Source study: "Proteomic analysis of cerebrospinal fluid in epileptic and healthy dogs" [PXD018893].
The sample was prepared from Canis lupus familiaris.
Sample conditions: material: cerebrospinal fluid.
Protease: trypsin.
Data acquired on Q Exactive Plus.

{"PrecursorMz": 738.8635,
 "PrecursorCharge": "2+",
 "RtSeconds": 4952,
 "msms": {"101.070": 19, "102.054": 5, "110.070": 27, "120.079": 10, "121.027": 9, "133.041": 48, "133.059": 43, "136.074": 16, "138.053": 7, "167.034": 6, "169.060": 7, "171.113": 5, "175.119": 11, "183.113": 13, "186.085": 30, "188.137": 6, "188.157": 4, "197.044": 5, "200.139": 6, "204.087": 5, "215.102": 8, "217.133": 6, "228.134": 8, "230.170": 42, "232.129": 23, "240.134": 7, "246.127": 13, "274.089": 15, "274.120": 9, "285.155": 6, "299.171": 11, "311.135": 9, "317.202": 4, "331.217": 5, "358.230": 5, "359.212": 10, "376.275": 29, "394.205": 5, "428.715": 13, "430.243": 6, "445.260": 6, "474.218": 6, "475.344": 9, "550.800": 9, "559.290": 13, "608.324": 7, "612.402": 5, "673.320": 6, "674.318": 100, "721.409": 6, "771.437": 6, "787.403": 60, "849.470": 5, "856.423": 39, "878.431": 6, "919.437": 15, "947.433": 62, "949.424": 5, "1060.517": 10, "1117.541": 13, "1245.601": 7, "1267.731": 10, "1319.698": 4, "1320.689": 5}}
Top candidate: [+229.1629]-EAEDIC[+57.0215]IGQVN
Certainty: 99%
PTMs: a TMT 6/10/11-plex tag on the N-terminus and carbamidomethylation on C6
Formula: C58[13C]4H102N15[15N]O23S
Mass error: -0.3 ppm
Backbone bonds with an ion: 10 of 10
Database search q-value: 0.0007
Taxon: Canis lupus
Precursor neutral mass: 1475.712 Da
Termini: one end was not made by the enzyme
Identified fragments:
101.07 → Imm-Q
102.05 → Imm-E
133.06 → y1
215.10 → y2-NH3
230.17 → tag ion
232.13 → y2
285.16 → internal-GQV
299.17 → internal-IGQ
331.22 → a1
359.21 → b1
430.24 → b2
559.29 → b3
674.32 → b4
787.40 → b5
919.44 → a6
947.43 → b6
1060.52 → b7
1117.54 → b8
1245.60 → b9